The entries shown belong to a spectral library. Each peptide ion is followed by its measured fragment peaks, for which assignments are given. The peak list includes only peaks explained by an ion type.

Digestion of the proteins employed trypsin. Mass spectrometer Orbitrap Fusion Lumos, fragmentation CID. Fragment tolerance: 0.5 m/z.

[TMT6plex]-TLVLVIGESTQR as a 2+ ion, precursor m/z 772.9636
331.3	20	b1
444.2	22	b2
491.3	19	y4
525.3	11	b3-H2O
543.4	28	b3
656.5	37	b4
677.3	26	y6
755.3	100	b5
756.2	33	b5 13C
764.1	67	parent-H2O(2+)
850.5	24	b6-H2O
889.5	13	y8
1002.5	27	y9
Probability correct: 99%

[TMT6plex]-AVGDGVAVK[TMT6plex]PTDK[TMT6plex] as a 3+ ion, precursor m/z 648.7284
301.3	10	b1
372.4	3	a2
376.3	45	y1
491.4	18	y2
492.3	5	y2 13C
524.1	17	y5(2+)
572.4	47	b4
609.0	16	y7(2+)
628.4	100	b9(2+)
642.8	25	parent-H2O(3+)
671.4	4	y4-H2O
687.1	85	y9(2+)
689.4	50	y4
690.5	8	y4 13C
718.5	21	b11-H2O(2+)
727.3	15	b11(2+)
773.0	24	y11(2+)
776.0	5	b12-H2O(2+)
785.0	70	b12(2+)
799.3	14	b7
800.4	4	b7 13C
822.5	16	y12(2+)
898.4	7	b8
1046.7	5	y5
Probability correct: 99%

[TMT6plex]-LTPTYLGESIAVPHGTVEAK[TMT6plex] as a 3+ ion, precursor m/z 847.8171
343.3	2	b1
376.3	3	y1
444.4	5	b2
447.4	6	y2
459.9	9	b6(2+)
485.9	4	y7(2+)
488.3	11	b7(2+)
534.3	29	y8(2+)
552.9	9	b8(2+)
576.4	8	y3
583.8	4	y9(2+)
596.3	9	b9(2+)
619.4	4	y10(2+)
642.4	2	b4
644.0	26	b10-H2O(2+)
652.8	3	b10(2+)
675.3	6	y4
688.5	17	b11(2+)
719.5	6	y12(2+)
776.4	6	y5
787.4	2	b5-H2O
805.4	13	b5
806.6	3	b5 13C
833.5	20	y6
883.5	5	b15(2+)
918.5	16	b6
919.7	4	b6 13C
970.5	6	y7
974.5	2	b17-H2O(2+)
975.5	3	b7
983.6	3	b17(2+)
1048.2	6	b18(2+)
1049.8	12	y18(2+)
1067.8	100	y8
1083.7	4	b19(2+)
1100.3	3	y19(2+)
1104.7	8	b8
1166.8	4	y9
1191.7	5	b9
1237.7	4	y10
Probability correct: 99%

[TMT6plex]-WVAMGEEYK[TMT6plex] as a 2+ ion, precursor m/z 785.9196
376.4	41	y1
388.2	27	a1
416.3	50	b1
515.3	88	b2
539.4	100	y2
558.5	30	a3
586.3	41	b3
668.4	35	y3
717.5	44	b4
776.6	79	parent-H2O(2+)
854.6	85	y5
985.6	71	y6
1056.5	95	y7
1155.5	38	y8
Probability correct: 99%

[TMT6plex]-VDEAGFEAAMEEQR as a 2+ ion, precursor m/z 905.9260
303.2	35	y2
444.3	89	b2
545.3	11	a3
573.4	57	b3
644.4	38	b4
834.2	59	y7
848.4	42	b6
897.3	10	parent-H2O(2+)
977.5	78	b7
1048.8	27	b8
1119.6	48	b9
1120.8	12	b9 13C
1167.6	51	y10
1238.8	34	y11
1250.7	17	b10
1349.7	26	y12-H2O
1367.8	71	y12
1369.0	10	y12 13C
1482.8	100	y13
1508.8	45	b12
1509.6	14	b12 13C
Probability correct: 99%